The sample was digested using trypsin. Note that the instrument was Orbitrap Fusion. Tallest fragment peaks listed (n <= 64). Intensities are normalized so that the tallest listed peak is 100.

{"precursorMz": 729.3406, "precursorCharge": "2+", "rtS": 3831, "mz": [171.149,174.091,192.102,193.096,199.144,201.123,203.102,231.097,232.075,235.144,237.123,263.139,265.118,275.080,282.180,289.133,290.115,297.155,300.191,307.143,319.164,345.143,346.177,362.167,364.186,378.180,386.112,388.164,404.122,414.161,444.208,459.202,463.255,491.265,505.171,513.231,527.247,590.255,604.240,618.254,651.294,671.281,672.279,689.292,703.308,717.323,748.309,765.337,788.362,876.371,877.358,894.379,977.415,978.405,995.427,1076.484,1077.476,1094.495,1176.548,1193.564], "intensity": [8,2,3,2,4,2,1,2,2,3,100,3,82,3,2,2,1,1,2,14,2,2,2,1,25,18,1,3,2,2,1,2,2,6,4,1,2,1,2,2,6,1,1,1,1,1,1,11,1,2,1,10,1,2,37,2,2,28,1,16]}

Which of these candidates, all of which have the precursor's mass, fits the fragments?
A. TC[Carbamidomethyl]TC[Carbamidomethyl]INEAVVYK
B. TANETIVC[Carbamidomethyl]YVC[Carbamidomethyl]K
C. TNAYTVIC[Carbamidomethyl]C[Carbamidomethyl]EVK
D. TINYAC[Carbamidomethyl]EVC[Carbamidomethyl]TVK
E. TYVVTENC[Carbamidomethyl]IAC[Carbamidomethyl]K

The answer is E, TYVVTENC[Carbamidomethyl]IAC[Carbamidomethyl]K. b and y ions matched to peaks: 0 for A, 1 for B, 0 for C, 0 for D and 12 for E.

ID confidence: 99%
Interpreted peaks: internal-VV-CO = 171.149, internal-VV = 199.144, internal-VT = 201.123, internal-TE-CO = 203.102, internal-TE = 231.097, internal-AC[Carbamidomethyl] = 232.075, internal-YV-CO = 235.144, a(2)+ = 237.123, internal-YV = 263.139, b(2)+ = 265.118, internal-NC[Carbamidomethyl] = 275.080, internal-VVT-H2O = 282.180, y(2)-H2O+ = 289.133, y(2)-NH3+ = 290.115, internal-VVT = 300.191, y(2)+ = 307.143, internal-TEN = 345.143, b(3)-H2O+ = 346.177, b(3)+ = 364.186, y(3)+ = 378.180, internal-ENC[Carbamidomethyl]-H2O = 386.112, internal-NC[Carbamidomethyl]I = 388.164, internal-ENC[Carbamidomethyl] = 404.122, internal-VTEN = 444.208, internal-NC[Carbamidomethyl]IA = 459.202, b(4)+ = 463.255, y(4)+ = 491.265, internal-TENC[Carbamidomethyl] = 505.171, y(5)+ = 651.294, y(6)-NH3+ = 748.309, y(6)+ = 765.337, y(7)-H2O+ = 876.371, y(7)-NH3+ = 877.358, y(7)+ = 894.379, y(8)-H2O+ = 977.415, y(8)-NH3+ = 978.405, y(8)+ = 995.427, y(9)-H2O+ = 1076.484, y(9)-NH3+ = 1077.476, y(9)+ = 1094.495, y(10)-NH3+ = 1176.548, y(10)+ = 1193.564